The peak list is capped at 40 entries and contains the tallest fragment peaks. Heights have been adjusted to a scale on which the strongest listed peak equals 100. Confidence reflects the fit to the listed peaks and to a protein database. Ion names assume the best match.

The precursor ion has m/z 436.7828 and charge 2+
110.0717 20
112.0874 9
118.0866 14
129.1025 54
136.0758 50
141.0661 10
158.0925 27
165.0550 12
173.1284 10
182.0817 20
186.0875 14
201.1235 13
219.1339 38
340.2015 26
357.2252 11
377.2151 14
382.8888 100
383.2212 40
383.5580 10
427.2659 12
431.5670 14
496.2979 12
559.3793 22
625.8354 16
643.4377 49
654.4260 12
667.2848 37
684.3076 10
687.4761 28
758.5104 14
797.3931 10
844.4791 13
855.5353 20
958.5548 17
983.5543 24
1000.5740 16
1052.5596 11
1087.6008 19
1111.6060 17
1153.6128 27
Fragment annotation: 118.0866: y_1, 219.1339: y_2, 559.3793: y_5, 687.4761: y_6, 758.5104: y_7, 186.0875: b_2, 427.2659: b_4, 654.4260: b_6, 201.1235: y_2-H2O, 158.0925: a_2
Call: NAKLKVTV - 0.99
Precursor error: +2.2 ppm | Intensity explained: 22% | Protein: Ankyrin repeat domain-containing protein 26 (ANKRD26, Q9UPS8) | Protein's organism: Homo sapiens | Measured neutral mass: 871.551 Da

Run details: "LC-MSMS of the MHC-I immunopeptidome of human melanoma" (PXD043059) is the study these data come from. The sample under study is from Homo sapiens. Experimental condition: extract: MHC class I immunoprecipitated peptides. The peptides under study were measured in the absence of a protease digestion step. The spectra were recorded on orbitrap.